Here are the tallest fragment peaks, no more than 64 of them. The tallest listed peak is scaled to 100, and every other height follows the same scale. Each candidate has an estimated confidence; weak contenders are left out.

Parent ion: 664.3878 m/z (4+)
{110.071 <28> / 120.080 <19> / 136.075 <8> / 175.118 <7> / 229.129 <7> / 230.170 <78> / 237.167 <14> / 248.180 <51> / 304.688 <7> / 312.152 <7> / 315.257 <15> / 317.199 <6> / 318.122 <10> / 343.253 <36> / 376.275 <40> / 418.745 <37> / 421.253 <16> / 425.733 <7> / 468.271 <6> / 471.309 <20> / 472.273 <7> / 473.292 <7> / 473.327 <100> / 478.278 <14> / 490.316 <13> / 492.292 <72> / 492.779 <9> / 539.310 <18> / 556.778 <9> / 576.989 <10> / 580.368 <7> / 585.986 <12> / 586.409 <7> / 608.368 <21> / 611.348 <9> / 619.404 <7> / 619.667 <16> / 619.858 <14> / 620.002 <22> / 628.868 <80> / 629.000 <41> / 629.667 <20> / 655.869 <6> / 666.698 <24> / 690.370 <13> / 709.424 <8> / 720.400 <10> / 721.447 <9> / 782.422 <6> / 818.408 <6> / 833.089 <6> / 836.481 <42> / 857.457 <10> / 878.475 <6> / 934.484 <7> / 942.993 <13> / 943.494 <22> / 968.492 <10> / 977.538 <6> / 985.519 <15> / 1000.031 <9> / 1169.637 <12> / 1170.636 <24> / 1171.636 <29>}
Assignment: (+229.16)-SILERDVRINSNEELALPK(+229.16) (fairly confident, 90%)
PTMs: a TMT 6/10/11-plex tag on the N-terminus and a TMT 6/10/11-plex tag on K19 | Chemical formula: C110[13C]8H202N30[15N]2O36 | Calculated mass: 2653.5169 Da | Error: +2.0 ppm | Explained intensity: 33% | Stretches of unproven order: I2-D6, V7-E13
Annotated peaks: [(473.327, "y2"), (230.170, "tag ion"), (629.000, "b14(3+)"), (376.275, "y1"), (666.698, "b15(3+)"), (943.494, "b14(2+) M+1"), (237.167, "y2(2+)"), (690.370, "b16(3+)"), (942.993, "b14(2+)"), (585.986, "b13(3+)"), (720.400, "y11-NH3(2+)"), (934.484, "b14-NH3(2+)"), (586.409, "y3"), (472.273, "b6(2+)"), (878.475, "b13(2+)"), (317.199, "b1")]

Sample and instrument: Digest: trypsin.